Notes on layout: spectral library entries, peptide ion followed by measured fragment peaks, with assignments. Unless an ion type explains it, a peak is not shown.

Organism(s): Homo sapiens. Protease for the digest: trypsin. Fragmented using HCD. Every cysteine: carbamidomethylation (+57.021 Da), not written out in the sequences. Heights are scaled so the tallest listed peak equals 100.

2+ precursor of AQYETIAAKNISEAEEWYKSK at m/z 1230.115
129.102;26 (y1-18)
159.092;10 (imm W)
200.103;20 (b2)
234.147;19 (y2)
292.166;13 (YK internal)
293.113;7 (YE internal)
362.238;34 (y3)
363.168;15 (b3)
394.161;7 (YET internal)
492.209;12 (b4)
525.302;35 (y4)
575.247;19 (b5-18)
593.257;24 (b5)
688.329;27 (b6-18)
706.343;15 (b6)
711.387;28 (y5)
759.366;17 (b7-18)
777.373;22 (b7)
830.408;17 (b8-18)
840.422;17 (y6)
848.412;22 (b8)
967.965;12 (b17^2)
969.462;7 (y7)
976.498;7 (b9)
984.506;20 (y17^2)
1040.508;29 (y8)
1049.031;7 (y18^2)
1072.539;7 (b10-18)
1090.550;20 (b10)
1122.057;6 (y19-17^2)
1130.562;24 (y19^2)
1157.062;15 (b20^2)
1157.559;28 (b20^2 iso1)
1169.567;7 (y9)
1203.625;26 (b11)
1221.118;51 (precursor-18^2)
1221.606;100 (precursor-17^2)
1256.576;38 (y10)
1369.666;17 (y11)
1419.716;6 (b13)
1483.703;49 (y12)
1611.810;30 (y13)
1682.844;40 (y14)
1748.860;16 (b16)
1753.870;50 (y15)
1934.887;12 (b17)
2097.992;6 (b18)
Match confidence: 99%

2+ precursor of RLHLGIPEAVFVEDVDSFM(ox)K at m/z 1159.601
120.081;3 (imm F)
129.103;2 (y1-18)
147.113;2 (y1)
230.151;4 (y2-64)
270.193;3 (b2)
294.149;11 (y2)
377.219;4 (y3-64)
407.253;4 (b3)
441.217;5 (y3)
464.252;12 (y4-64)
520.336;4 (b4)
528.251;18 (y4)
543.827;4 (b10^2)
577.360;3 (b5)
579.278;5 (y5-64)
617.360;4 (b11^2)
643.274;6 (y5)
662.448;12 (a6)
678.346;6 (y6-64)
690.443;31 (b6)
742.344;8 (y6)
788.927;7 (b14^2)
793.376;4 (y7-64)
838.465;3 (b15^2)
857.375;5 (y7)
895.978;5 (b16^2)
916.539;7 (b8)
922.413;2 (y8-64)
930.489;5 (b17-18^2)
939.497;5 (b17^2)
986.416;3 (y8)
987.577;4 (b9)
1004.023;4 (b18-18^2)
1013.033;3 (b18^2)
1127.602;100 (precursor-64^2)
1150.590;7 (precursor-18^2)
1151.095;14 (precursor-17^2)
1232.561;4 (y10)
1304.792;2 (a12)
1332.790;7 (b12)
1461.822;6 (b13)
1564.760;6 (y14-64)
1576.854;14 (b14)
1628.766;6 (y14)
1675.931;4 (b15)
1790.951;15 (b16)
2025.051;3 (b18)
2026.051;4 (b18 iso1)
Match confidence: 99%

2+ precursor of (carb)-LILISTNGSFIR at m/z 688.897
199.180;11 (IL-28 internal)
227.175;10 (IL internal)
242.185;7 (a2)
270.180;88 (b2)
288.201;3 (y2)
314.207;2 (LIS internal)
340.258;3 (ILI internal)
383.264;53 (b3)
435.272;3 (y3)
496.348;9 (b4)
522.304;3 (y4)
579.325;8 (y5)
693.366;11 (y6)
794.414;21 (y7)
864.424;6 (y8-17)
881.445;100 (y8)
976.517;4 (y9-18)
994.529;56 (y9)
1107.613;27 (y10)
1220.697;4 (y11)
Match confidence: 99%

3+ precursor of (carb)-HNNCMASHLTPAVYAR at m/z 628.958
181.072;27 (b1)
338.691;10 (y6^2)
409.217;5 (y3)
489.669;17 (b8-17^2)
498.181;10 (b8^2)
514.287;7 (y9^2)
546.209;6 (b9-17^2)
552.160;6 (b4-17)
579.323;6 (y5)
596.731;5 (b10-17^2)
623.280;16 (precursor-17^3)
676.376;100 (y6)
754.230;6 (b6-17)
777.423;60 (y7)
795.877;6 (y14^2)
844.385;6 (y15-17^2)
852.897;16 (y15^2)
890.507;31 (y8)
1027.563;5 (y9)
Match confidence: 99%